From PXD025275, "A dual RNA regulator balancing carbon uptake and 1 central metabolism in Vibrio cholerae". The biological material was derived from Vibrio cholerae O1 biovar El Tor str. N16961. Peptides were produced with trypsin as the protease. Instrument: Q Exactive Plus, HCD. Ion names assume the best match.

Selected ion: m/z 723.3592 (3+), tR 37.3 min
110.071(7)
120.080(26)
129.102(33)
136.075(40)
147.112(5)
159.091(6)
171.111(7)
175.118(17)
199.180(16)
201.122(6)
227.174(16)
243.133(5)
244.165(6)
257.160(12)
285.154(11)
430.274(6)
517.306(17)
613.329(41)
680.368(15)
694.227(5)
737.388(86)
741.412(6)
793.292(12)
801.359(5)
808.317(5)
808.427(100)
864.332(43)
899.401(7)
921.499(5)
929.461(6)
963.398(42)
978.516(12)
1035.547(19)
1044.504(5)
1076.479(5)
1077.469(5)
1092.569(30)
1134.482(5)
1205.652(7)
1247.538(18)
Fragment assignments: y1 +R (175.118) | y4 +AAL (430.274) | y5 +S (517.306) | y6 +Y (680.368) | y7 +G (737.388) | y8 +A (808.427) | y9 +I (921.499) | y11 +GG (1035.547) | y12 +G (1092.569) | y13 +I (1205.652) | b5 (694.227) | b6 +V (793.292) | b7 +A (864.332) | b8 +V (963.398) | b9 +I (1076.479) | b12 +GGG (1247.538) | b8-64 (899.401) | int. VA (171.111) | int. IGGG (285.154) | imm H (110.071) | imm Y (136.075)
Putative IDs:
1. MM(ox)HYDVAVIGGGIAGYSAALR, probability 65%
2. M(ox)MHYDVAVIGGGIAGYSAALR, probability 35%
The fragments leave the site open.
Measured neutral mass: 2167.056 Da